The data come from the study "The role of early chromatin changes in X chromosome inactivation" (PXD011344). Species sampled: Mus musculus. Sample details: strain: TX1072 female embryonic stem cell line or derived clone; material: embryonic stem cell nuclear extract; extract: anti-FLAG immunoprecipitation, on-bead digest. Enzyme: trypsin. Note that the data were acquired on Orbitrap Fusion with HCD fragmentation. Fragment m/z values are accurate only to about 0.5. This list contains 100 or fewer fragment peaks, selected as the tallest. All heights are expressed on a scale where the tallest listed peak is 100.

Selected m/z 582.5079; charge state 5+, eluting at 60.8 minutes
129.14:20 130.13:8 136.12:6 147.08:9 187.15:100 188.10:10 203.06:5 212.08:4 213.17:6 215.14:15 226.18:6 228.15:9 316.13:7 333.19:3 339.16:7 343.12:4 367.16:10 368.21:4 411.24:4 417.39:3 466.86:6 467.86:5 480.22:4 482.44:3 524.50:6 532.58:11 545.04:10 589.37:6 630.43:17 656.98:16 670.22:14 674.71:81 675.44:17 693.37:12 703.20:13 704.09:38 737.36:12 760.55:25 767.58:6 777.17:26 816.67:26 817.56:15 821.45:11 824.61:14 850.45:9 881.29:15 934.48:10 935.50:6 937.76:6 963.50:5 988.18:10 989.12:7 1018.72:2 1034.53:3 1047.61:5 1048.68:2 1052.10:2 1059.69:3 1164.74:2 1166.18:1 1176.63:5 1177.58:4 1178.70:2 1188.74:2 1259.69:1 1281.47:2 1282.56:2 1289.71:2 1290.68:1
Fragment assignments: a(2) (187.15); y(14)^2 (816.67); y(1)-H2O (129.14); b(2) (215.14); y(6) (693.37); y(7) (821.45); y(17)^2 or b(18)^2 (988.18); y(8) (934.48); y(2)-H2O (228.15); y(1) (147.08); y(3)-NH3 (316.13); y(8) iso1 (935.50); y(9)^2 (524.50); y(10) (1176.63); y(9) (1047.61); y(7)^2 (411.24); y(10) iso1 (1177.58); y(3) (333.19); y(18)^2 (1052.10); y(20)^2 (1164.74); y(9) iso1 (1048.68); y(11) (1289.71); y(11) iso1 (1290.68)
Suggested sequence: TLATGHPKKPDMPNMLEILKDMNSVK (0.99)
Chemical formula: C126H214N34O38S3
Calculated monoisotopic mass: 2907.5020 Da
Precursor error: +0.4 ppm
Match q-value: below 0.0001
Measured neutral mass: 2907.503 Da
Residues whose order the peaks leave open: T1-L2, A3-H6, P7-K8, K9-M12, P13-M15, D21-N23, S24-V25